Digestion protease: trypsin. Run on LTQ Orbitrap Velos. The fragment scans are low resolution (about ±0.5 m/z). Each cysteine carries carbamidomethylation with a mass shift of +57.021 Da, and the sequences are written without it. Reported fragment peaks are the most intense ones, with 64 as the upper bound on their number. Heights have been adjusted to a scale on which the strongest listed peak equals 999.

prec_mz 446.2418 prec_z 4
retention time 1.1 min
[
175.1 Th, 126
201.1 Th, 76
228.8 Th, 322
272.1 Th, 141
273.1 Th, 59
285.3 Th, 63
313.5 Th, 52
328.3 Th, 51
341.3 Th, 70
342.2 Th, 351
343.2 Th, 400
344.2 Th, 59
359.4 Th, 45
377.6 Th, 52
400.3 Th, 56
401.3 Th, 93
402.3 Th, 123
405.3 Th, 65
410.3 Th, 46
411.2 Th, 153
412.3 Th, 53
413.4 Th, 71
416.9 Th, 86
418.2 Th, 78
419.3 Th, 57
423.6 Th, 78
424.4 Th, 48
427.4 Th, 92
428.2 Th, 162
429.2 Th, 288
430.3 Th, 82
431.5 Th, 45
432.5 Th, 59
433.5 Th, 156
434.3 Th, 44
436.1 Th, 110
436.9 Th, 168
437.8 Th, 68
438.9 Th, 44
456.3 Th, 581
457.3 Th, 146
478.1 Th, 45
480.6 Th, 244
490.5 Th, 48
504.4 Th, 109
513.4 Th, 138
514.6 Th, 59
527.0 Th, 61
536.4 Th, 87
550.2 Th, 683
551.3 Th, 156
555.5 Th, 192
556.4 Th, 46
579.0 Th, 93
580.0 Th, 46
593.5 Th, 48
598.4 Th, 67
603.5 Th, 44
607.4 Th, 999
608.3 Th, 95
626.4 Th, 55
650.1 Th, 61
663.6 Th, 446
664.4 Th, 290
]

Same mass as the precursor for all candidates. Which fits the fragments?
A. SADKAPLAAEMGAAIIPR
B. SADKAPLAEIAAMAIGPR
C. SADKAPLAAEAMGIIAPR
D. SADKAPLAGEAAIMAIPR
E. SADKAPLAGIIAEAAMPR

Choice C (SADKAPLAAEAMGIIAPR).

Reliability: confident, 99%
Peak assignments:
175.1,y1
272.1,y2
343.2,y3
456.3,y4
228.8,y4 2+
626.4,y6
550.2,y11 2+
402.3,b4
342.2,b7 2+
513.4,b11 2+
579.0,b12 2+
607.4,b13 2+
663.6,b14 2+
504.4,b11-H2O 2+
457.3,y4 13C